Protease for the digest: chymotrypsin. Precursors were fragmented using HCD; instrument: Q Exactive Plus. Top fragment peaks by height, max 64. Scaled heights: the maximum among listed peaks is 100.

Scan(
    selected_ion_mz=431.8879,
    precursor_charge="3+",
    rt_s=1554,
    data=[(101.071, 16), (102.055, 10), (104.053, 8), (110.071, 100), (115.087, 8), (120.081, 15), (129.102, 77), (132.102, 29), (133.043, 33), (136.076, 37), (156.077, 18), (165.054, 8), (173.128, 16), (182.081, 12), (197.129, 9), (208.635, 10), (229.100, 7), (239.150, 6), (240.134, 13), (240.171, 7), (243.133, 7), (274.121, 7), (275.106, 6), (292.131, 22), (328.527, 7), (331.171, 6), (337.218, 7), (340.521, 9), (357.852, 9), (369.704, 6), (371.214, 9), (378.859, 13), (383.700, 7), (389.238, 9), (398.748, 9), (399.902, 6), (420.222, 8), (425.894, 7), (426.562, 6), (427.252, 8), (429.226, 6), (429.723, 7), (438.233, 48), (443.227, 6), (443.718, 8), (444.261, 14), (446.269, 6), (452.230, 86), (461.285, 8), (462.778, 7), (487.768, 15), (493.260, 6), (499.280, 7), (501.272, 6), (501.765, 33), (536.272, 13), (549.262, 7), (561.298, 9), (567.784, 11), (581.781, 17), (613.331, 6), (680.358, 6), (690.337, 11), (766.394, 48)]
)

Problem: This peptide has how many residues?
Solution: 11 residues in total.

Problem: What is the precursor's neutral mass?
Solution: That works out to 1292.642 Da: (m/z − 1.00728) × 3.

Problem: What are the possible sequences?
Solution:
1) SRSIQGHHVC(cam)L	firm

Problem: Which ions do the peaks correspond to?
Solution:
* 110.071 = imm H
* 452.230 = b8^2
* 766.394 = b7
* 501.765 = b9^2
* 133.043 = imm C(cam)
* 132.102 = y1
* 292.131 = y2
* 581.781 = b10^2
* 101.071 = imm Q
* 444.261 = b4
* 443.718 = b8-NH3^2
* 383.700 = b7^2
* 274.121 = y2-H2O
* 443.227 = b8-H2O^2
* 331.171 = b3

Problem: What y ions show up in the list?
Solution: y1 and y2.

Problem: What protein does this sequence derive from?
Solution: AP-3 complex subunit delta-1 (AP3D1, O14617), residues 1108 to 1118.

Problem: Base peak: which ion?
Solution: The signal at m/z 110.071 corresponds to imm H, namely the immonium ion of histidine.